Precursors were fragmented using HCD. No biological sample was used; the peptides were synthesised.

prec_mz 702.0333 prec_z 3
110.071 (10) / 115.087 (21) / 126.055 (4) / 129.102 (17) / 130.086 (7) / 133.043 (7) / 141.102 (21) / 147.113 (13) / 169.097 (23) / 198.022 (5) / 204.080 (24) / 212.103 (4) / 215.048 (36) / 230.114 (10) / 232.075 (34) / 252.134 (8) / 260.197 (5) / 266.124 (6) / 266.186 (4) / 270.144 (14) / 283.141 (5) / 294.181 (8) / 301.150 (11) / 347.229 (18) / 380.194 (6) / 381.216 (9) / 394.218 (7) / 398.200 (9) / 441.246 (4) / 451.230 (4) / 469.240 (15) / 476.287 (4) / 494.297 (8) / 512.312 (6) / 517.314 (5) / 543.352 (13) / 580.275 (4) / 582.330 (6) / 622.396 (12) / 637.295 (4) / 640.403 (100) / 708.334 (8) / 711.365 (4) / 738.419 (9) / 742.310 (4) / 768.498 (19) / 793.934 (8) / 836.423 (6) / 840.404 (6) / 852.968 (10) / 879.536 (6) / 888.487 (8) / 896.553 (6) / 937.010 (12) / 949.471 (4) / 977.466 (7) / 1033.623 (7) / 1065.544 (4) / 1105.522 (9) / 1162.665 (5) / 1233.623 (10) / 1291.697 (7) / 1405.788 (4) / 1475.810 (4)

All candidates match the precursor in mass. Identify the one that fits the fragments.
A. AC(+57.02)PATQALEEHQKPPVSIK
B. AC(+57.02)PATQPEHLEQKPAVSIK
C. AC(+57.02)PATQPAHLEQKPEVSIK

A, AC(+57.02)PATQALEEHQKPPVSIK.

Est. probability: 99%
Peak labels: 640.403 -> y6+ | 232.075 -> b2+ | 204.080 -> a2+ | 169.097 -> int(PA) | 141.102 -> int(PA-CO) | 768.498 -> y7+ | 347.229 -> y3+ | 129.102 -> y1-H2O+ | 469.240 -> int(PATQA) | 270.144 -> int(PAT) | 543.352 -> y5+ | 147.113 -> y1+ | 937.010 -> y17++ | 622.396 -> y6-H2O+ | 301.150 -> int(ATQ) | 852.968 -> y15++ | 230.114 -> int(TQ) | 110.071 -> imm. H | 738.419 -> y13++ | 381.216 -> int(PPVS) | 252.134 -> int(PAT-H2O) | 888.487 -> y16++ | 494.297 -> int(PPVSI) | 294.181 -> int(PPV) | 793.934 -> y14-NH3++ | 1033.623 -> y9+ | 133.043 -> imm. C(cam) | 1291.697 -> y11+ | 394.218 -> int(HQK) | 130.086 -> y1-NH3+ | 879.536 -> y8-NH3+ | 266.124 -> int(HQ) | 896.553 -> y8+ | 283.141 -> int(ATQ-H2O) | 1162.665 -> y10+ | 260.197 -> y2+ | 517.314 -> y9++ | 212.103 -> int(TQ-H2O) | 1475.810 -> y13+